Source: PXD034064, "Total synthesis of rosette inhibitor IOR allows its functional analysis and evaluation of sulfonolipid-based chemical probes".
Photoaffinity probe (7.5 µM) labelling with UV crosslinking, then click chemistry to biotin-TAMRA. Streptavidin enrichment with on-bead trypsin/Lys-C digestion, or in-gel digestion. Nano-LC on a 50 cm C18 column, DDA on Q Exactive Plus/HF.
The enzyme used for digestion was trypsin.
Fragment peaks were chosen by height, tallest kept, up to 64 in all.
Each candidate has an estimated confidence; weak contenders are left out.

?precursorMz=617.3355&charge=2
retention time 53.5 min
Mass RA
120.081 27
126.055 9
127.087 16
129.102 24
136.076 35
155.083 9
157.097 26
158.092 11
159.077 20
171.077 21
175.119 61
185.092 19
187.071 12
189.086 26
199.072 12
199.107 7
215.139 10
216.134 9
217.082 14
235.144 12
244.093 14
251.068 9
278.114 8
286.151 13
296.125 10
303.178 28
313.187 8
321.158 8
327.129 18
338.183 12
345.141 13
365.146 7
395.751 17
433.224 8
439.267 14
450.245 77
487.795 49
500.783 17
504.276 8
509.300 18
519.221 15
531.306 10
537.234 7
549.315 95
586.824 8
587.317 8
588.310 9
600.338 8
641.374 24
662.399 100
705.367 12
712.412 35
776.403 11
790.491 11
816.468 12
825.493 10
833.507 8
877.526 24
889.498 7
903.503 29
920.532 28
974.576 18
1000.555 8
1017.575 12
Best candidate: none found
Precursor neutral mass: 1232.656 Da